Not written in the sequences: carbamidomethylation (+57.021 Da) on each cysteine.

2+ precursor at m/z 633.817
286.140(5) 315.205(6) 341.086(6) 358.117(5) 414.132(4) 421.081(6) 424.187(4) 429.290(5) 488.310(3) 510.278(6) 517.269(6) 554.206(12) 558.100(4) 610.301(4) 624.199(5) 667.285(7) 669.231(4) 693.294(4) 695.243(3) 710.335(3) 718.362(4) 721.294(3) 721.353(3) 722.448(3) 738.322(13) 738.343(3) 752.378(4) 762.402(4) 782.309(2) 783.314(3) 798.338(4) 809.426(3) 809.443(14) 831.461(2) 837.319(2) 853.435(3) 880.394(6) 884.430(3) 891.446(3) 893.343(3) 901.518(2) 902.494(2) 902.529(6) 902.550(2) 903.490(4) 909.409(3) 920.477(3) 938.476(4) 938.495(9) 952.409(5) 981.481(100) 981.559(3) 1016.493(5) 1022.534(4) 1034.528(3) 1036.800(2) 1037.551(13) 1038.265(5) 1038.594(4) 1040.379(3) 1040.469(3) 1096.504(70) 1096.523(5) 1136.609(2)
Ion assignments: y3 at 315.205 | y7 at 884.430 | y8 at 981.481 | y9 at 1096.504 | b3 at 286.140 | b8 at 952.409 | int. PY(+79.97)NVL at 667.285 | int. PY(+79.97)NVLA at 738.322
Putative IDs:
  GLDPY(+79.97)NVLAPK (leaning, 80%)
  anything else (doubtful, 20%)
Precursor neutral mass: 1265.619 Da

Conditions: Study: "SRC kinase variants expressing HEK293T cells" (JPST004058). The sample was sourced from Homo sapiens. The sample: strain: HEK293T; material: cell lysate; extract: TiO2 phosphopeptide enrichment. Protease for the digest: trypsin.